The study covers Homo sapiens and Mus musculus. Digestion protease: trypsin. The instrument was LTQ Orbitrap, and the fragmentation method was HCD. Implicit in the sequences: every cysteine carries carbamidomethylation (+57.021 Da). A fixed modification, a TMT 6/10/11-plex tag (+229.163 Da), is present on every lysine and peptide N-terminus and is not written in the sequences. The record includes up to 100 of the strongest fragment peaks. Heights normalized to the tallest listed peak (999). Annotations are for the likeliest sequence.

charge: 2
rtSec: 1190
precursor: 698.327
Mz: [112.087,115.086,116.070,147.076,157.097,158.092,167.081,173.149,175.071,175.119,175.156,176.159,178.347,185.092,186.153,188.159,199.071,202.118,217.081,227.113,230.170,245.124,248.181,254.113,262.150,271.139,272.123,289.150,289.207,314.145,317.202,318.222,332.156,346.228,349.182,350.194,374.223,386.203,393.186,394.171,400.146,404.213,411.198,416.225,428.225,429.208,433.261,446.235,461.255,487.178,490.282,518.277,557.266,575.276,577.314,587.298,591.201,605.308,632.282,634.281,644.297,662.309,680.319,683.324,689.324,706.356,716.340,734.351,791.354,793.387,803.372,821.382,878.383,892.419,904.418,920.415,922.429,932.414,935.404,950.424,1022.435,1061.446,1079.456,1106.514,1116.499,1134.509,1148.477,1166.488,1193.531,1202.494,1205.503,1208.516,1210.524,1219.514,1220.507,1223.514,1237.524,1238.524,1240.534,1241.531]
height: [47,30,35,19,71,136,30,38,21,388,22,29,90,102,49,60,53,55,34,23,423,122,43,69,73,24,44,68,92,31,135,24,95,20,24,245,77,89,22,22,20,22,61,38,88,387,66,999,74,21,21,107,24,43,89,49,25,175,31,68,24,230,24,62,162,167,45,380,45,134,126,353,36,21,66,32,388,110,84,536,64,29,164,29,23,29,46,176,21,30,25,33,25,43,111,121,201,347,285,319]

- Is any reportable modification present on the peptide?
  No.

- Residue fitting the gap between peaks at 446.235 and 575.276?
  Gap: 129.041 | Match: glutamate (E) | Residue mass: 129.043

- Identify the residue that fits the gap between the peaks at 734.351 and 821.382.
  The difference is 87.031, which corresponds to serine (S), residue mass 87.032.

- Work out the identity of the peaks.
  446.24 = y4 | 950.42 = b8 | 230.17 = intact tag | 922.43 = a8 | 175.12 = y1 | 429.21 = y4-NH3 | 734.35 = b6 | 821.38 = b7 | 662.31 = y6 | 605.31 = b5 | 706.36 = a6 | 1079.46 = y11 | 689.32 = parent-H2O(2+) | 158.09 = y1-NH3 | 317.20 = b1 | 793.39 = a7 | 803.37 = b7-H2O | 245.12 = y2-NH3 | 932.41 = b8-H2O | 518.28 = b4 | 185.09 = int PS | 332.16 = y3-NH3 | 289.21 = a1 | 577.31 = a5 | 428.23 = y4-H2O | 935.40 = y9 | 374.22 = b2 | 461.26 = b3 | 262.15 = y2 | 157.10 = int PS-CO | 254.11 = int PSS-H2O | 433.26 = a3 | 1022.44 = y10 | 199.07 = int SE-H2O | 587.30 = b5-H2O | 112.09 = imm(R-NH3) | 716.34 = b6-H2O | 791.35 = y7 | 272.12 = int PSS | 575.28 = y5 | 878.38 = y8 | 217.08 = int SE | 167.08 = int PS-H2O | 1106.51 = a10 | 1061.45 = y11-H2O | 1134.51 = b10 | 349.18 = y3 | 557.27 = y5-H2O | 644.30 = y6-H2O | 1116.50 = b10-H2O | 175.07 = int SS | 490.28 = a4 | 346.23 = a2 | 147.08 = int SS-CO

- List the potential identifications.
  SGSGSESEPSSR
ID confidence: 99%
Other contenders: none found

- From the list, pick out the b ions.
  b1, b2, b3, b4, b5, b6, b7, b8 and b10.

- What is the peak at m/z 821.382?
  Ion b7 is the peak at m/z 821.382: the first 7 residues (SGSGSES), charge 1+.

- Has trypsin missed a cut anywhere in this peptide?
  The peptide contains none.